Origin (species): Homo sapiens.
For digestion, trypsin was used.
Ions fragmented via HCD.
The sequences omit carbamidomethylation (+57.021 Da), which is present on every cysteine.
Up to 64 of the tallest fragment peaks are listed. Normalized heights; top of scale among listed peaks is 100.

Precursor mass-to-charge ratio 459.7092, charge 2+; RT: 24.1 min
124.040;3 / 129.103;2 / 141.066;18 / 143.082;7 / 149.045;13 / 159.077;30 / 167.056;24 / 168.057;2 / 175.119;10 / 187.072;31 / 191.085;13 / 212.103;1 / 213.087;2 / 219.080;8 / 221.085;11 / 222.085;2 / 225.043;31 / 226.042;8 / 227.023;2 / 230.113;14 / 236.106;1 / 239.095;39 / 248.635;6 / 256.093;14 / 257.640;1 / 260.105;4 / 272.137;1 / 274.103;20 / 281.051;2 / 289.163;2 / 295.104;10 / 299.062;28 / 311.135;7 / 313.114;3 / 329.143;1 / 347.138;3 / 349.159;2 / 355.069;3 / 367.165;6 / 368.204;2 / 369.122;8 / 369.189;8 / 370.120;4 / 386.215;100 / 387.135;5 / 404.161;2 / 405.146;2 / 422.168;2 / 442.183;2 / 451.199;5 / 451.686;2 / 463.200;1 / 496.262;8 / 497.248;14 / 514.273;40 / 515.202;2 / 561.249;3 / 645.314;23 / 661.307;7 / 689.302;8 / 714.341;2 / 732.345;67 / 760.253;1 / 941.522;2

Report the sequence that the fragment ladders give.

With m/z 459.7092 and charge 2+, the precursor has a neutral mass of 917.404 Da.

The y series goes from the C-terminus, and its starting value is water plus a proton (19.018):
y1 175.119: +156.101 = R
y2 289.163: +114.044 = N
y3 386.215: +97.052 = P
y4 514.273: +128.058 = Q
y5 645.314: +131.041 = M
y6 732.345: +87.031 = S
Gap from the last y ion to MH+: 186.07 = a gap consistent with W, or A + D, or E + G

The b ladder begins at 1.007 (a proton) and is read from the N-terminus:
b ion 187.072: +186.065 = a gap consistent with W, or A + D, or E + G
b ion 274.103: +87.031 = S
b ion 405.146: +131.043 = M

These steps get as far as {186.065}SMQPNR, leaving the gaps open.

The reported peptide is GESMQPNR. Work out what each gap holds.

Gap 186.065 -> GE (186.064)
Peptide mass: 917.403 Da (calculated).

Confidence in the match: secure, 99%
Fragment matches: y3 at 386.215 | y6 at 732.345 | y4 at 514.273 | b2 at 187.072 | a2 at 159.077 | y5 at 645.314 | b3 at 274.103 | y4-17 at 497.248 | b3-18 at 256.093 | internal SM-28 at 191.085 | y1 at 175.119 | y4-18 at 496.262 | internal SM at 219.080 | y3-17 at 369.189 | b4-18 at 387.135 | precursor-17(2+) at 451.199 | internal MQ at 260.105 | internal SMQ at 347.138 | y6-18 at 714.341 | y3-18 at 368.204 | y2 at 289.163 | b4 at 405.146 | y4(2+) at 257.640 | internal PN at 212.103 | y2-17 at 272.137